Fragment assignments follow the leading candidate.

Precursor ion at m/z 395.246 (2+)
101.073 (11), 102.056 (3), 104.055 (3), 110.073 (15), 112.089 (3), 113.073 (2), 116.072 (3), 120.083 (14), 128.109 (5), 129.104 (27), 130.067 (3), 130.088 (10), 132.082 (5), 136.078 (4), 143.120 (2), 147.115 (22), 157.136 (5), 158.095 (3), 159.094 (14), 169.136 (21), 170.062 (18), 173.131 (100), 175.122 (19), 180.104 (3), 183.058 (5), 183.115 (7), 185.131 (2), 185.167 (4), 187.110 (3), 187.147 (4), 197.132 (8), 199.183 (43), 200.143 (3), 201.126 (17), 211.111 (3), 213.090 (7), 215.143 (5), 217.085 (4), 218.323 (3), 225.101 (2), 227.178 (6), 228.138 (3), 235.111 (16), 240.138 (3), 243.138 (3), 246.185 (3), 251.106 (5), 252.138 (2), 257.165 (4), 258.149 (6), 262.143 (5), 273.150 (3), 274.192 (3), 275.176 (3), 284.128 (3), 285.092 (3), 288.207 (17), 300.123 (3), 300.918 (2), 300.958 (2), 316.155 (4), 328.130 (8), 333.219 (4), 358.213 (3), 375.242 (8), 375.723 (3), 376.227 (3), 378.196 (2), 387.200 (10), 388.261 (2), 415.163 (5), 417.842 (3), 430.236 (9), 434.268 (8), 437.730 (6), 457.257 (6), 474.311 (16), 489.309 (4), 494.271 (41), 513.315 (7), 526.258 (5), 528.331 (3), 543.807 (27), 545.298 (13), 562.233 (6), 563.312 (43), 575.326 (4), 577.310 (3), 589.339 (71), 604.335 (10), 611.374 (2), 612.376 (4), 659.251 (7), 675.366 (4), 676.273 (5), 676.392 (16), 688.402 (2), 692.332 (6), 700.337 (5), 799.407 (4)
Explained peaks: 147.115 [y1 +K], 246.185 [y2 +V], 333.219 [y3 +S], 434.268 [y4 +T], 563.312 [y5 +E], 676.392 [y6 +I], 227.178 [b2 +LI], 129.104 [y1-H2O], 130.088 [y1-NH3], 545.298 [y5-H2O], 273.150 [y5-H2O++], 199.183 [a2], 102.056 [Imm-E]
Proposed sequence: LIETSVK [99%]
PTMs: none
Likely co-fragmented peptide: TVDVTVR [z=2] - 175.122 [y1], 201.126 [b2], 274.192 [y2], 316.155 [b3], 375.242 [y3], 474.311 [y4], 589.339 [y5]

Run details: Recorded for this sample: material: bacterial cells; medium: meat simulation medium; time: exponential growth phase. The sample was digested using trypsin. Recorded with HCD fragmentation (instrument: Q Exactive HF-X).